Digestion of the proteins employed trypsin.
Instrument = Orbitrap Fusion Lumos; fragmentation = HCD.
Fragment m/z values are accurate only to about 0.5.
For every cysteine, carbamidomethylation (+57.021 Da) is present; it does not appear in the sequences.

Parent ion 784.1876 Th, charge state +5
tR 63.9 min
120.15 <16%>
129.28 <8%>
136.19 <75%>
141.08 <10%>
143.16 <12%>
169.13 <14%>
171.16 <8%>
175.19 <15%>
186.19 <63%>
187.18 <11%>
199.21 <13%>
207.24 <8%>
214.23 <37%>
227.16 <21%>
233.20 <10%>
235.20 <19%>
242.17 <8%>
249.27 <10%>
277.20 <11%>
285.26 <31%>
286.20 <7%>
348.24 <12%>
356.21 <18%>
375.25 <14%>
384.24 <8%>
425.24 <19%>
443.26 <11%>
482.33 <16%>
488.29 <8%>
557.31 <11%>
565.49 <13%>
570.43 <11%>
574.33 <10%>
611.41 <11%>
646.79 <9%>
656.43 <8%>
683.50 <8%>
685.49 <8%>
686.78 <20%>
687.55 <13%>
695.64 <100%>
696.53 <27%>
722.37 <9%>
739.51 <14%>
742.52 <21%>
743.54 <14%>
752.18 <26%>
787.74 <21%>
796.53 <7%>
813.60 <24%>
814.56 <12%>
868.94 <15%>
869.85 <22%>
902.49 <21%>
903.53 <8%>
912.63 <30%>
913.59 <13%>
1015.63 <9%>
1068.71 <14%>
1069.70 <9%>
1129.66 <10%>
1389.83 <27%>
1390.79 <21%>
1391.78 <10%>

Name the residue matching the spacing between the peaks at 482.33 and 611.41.
The separation is 129.08, consistent with glutamate (E) at residue mass 129.04.

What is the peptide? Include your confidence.
NVAVFDTAFHQTMPEESYLYALPYNLYKEHGIR
Confidence: very strong, 99%

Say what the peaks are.
120.15  F immonium
136.19  Y immonium
175.19  y1
186.19  a2
214.23  b2
285.26  b3
384.24  b4
482.33  y4
565.49  y9 2+
611.41  y5
695.64  y11 2+
739.51  y6
752.18  y12 2+
787.74  y13 2+
902.49  y7
903.53  y7 M+1
1015.63  y8
1129.66  y9
1389.83  y11
1390.79  y11 M+1

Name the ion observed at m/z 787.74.
mz=787.74; ion=y13 2+; description=the last 13 residues (ALPYNLYKEHGIR), charge 2+